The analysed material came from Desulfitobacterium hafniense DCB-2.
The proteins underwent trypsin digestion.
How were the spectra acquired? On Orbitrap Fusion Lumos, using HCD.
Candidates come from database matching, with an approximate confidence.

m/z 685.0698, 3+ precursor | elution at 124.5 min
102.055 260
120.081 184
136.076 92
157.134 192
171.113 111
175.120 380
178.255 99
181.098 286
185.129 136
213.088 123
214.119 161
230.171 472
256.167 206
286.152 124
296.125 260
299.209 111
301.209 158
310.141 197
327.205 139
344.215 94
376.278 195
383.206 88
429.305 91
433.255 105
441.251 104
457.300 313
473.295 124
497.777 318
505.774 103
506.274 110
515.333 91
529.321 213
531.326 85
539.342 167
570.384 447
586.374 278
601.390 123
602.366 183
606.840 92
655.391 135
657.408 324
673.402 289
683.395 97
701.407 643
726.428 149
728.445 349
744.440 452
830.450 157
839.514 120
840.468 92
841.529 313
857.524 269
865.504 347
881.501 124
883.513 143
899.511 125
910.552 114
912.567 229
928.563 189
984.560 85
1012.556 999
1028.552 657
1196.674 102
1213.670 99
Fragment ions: no assignments
Proposed peptide: unknown
Measured neutral mass: 2052.188 Da